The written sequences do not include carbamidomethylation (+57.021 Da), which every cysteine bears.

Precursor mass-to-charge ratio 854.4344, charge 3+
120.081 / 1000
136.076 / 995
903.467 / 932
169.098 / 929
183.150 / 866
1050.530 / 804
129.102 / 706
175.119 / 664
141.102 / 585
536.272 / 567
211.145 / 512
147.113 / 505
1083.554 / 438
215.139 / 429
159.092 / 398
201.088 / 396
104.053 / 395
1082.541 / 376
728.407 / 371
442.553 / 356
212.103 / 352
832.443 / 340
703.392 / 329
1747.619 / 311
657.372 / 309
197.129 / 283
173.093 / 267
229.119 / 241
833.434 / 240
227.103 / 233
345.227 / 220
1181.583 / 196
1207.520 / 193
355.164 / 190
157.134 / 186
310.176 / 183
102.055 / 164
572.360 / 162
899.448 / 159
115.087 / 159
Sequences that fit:
1. AEGGLDDKIALEPAMFAEMVQAVR	90%
Modified residues: none
Error: +5.8 ppm
Backbone bonds with an ion: 11 of 23
Protein: SAF domain protein (FUT82_11785, A0A0B7H211)
Measured neutral mass: 2560.281 Da
Stretches of unproven order: A1-E2, G3-I9, A10-L11, E12-A14, V20-Q21, A22-V23
Peak labels:
120.081 / 1000 immonium F
136.076 / 995 ?
903.467 / 932 y8
169.098 / 929 ?
183.150 / 866 ?
1050.530 / 804 y9
129.102 / 706 ?
175.119 / 664 y1
141.102 / 585 ?
536.272 / 567 ?
211.145 / 512 ?
147.113 / 505 ?
1083.554 / 438 b11
215.139 / 429 ?
159.092 / 398 ?
201.088 / 396 b2
104.053 / 395 immonium M
1082.541 / 376 ?
728.407 / 371 ?
442.553 / 356 ?
212.103 / 352 ?
832.443 / 340 y7
703.392 / 329 y6
1747.619 / 311 ?
657.372 / 309 ?
197.129 / 283 ?
173.093 / 267 a2
229.119 / 241 ?
833.434 / 240 ?
227.103 / 233 ?
345.227 / 220 y3
1181.583 / 196 y10
1207.520 / 193 ?
355.164 / 190 ?
157.134 / 186 ?
310.176 / 183 ?
102.055 / 164 immonium E
572.360 / 162 y5
899.448 / 159 b9
115.087 / 159 ?

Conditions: Recorded for this sample: material: cell pellet. Proteins were cut into peptides with trypsin. Spectra from Q Exactive.